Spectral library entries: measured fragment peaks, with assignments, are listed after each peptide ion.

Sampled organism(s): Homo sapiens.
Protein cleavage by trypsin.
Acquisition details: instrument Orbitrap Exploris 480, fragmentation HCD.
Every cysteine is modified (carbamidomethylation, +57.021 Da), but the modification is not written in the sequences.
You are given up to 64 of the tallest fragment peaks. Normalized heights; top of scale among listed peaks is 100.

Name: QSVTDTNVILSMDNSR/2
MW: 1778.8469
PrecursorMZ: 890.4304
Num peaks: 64
120.081 6
136.076 6
170.093 7
171.077 7
175.119 12 y1
188.103 14 a2
198.087 25 b2-H2O
199.072 6 b2-NH3
201.124 7 VT internal
216.098 25 b2
228.135 9
233.130 13
261.122 18
270.146 7
278.151 7
280.129 8
292.128 7
297.156 35 b3-H2O
298.140 12 b3-NH3
300.121 6
315.165 27 b3
316.153 6 VTD internal
376.195 22 y3
381.177 13
389.182 85
399.188 15 b4-NH3
403.182 9 SVTD internal
443.229 6
458.063 7
460.257 10
488.249 23
491.222 8 y4
496.206 12
513.229 13 b5-H2O
514.216 7 b5-NH3
515.106 6
516.106 14
531.244 13 b5
557.266 8
571.289 6
575.284 14
597.253 7
615.267 13 b6-NH3
622.259 14 y5
630.312 6
670.359 13
688.369 6
709.293 64 y6
728.324 6 b7-H2O
822.377 79 y7
827.390 8 b8-H2O
828.377 23 b8-NH3
862.401 6
872.420 12
881.432 29 precursor-H2O++
935.460 100 y8
1034.530 30 y9
1148.571 39 y10
1249.621 41 y11
1364.650 37 y12
1447.707 7
1465.693 62 y13
1564.749 19 y14
1565.774 8
Match probability: 0.99

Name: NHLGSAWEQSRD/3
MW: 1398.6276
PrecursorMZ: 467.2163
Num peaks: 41
110.072 6 imm. H
129.066 8
130.065 35
135.338 4
136.076 8
159.092 100 imm. W
168.104 4
168.305 4
170.060 13
171.114 5 LG internal
187.087 20
235.083 10 b2-NH3
240.099 6
252.109 39 b2
253.117 5
254.064 4
290.146 5 y2
300.129 6
316.131 5 WE internal
348.165 6 b3-NH3
365.192 19 b3
377.177 26 y3
422.214 6 b4
474.208 5
487.224 8 y4-H2O
488.209 12 y4-NH3
491.239 16 b5-H2O
492.229 4
505.236 51 y4
509.246 12 b5
545.252 9
552.292 7 a6
562.275 24 b6-H2O
563.269 6
580.283 27 b6
599.245 5
616.269 24 y5-H2O
634.281 53 y5
766.355 9 b7
820.360 8 y6
1017.603 5
Match probability: 0.99

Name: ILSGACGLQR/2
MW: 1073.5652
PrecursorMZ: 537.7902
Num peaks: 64
110.072 3
113.108 5
120.081 8
129.102 4
133.044 2 imm. C(cam)
136.076 6
141.102 5
143.082 3
143.119 2
145.061 2 SG internal
157.134 3
166.088 3
173.129 10 LS-CO internal
175.119 11 y1
181.134 4
183.114 3 LS-H2O internal
185.128 2
195.150 4
197.128 3
199.181 46 a2
201.125 7 LS internal
212.177 2
216.098 3 SGA internal
227.102 4
227.176 18 b2
240.170 2
281.053 3
283.051 2
286.152 2 y2-NH3
299.062 7
300.062 4
301.060 7
303.178 3 y2
317.161 3 y5++
322.186 2
329.185 2 LSGA internal
417.036 6
439.651 10
473.283 9 y4
528.779 3
529.281 3 precursor-NH3++
559.298 3
614.289 3
616.293 4 y5-NH3
623.275 2
630.275 2
632.325 3
633.313 15 y5
634.324 3
646.330 3
677.544 2
701.323 3
704.352 7 y6
742.359 3
743.351 3
748.395 2
761.373 20 y7
830.404 4
831.381 5 y8-NH3
834.413 6
848.404 100 y8
856.315 2
874.399 5
961.489 15 y9
Match probability: 0.99

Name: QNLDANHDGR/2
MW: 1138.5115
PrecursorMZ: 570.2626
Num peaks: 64
110.071 20 imm. H
129.102 8
136.076 7
173.093 6
175.120 27 y1
181.061 20
197.104 15
198.088 21
200.140 11
215.115 8 a2
215.139 19
225.098 40 b2-H2O
226.082 30 b2-NH3
229.118 10 LD internal
230.077 6
232.112 8
232.140 100 y2
242.617 7
243.109 32 b2
257.125 9
282.610 7
291.164 15
294.145 11
311.171 15
326.642 10 y6-NH3++
328.198 6 a3
335.156 9 y6++
338.181 6 b3-H2O
339.168 13 b3-NH3
347.167 27 y3
356.192 11 b3
391.160 11
392.670 8 y7++
438.168 6
449.213 9 y8++
449.714 11
453.210 11 b4-H2O
454.200 18
482.247 6
484.226 31 y4
485.224 7
544.237 12
544.730 9
545.224 7
552.745 13
553.245 23
553.739 13
561.258 42 precursor-H2O++
561.654 6
561.756 66
581.238 7 y5-NH3
598.270 34 y5
652.280 8 y6-NH3
669.306 62 y6
766.324 9 y7-H2O
767.307 12 y7-NH3
784.333 77 y7
891.373 11
897.420 38 y8
911.436 6
995.433 6
1011.462 10 y9
1022.454 8
1023.434 9
Match probability: 0.99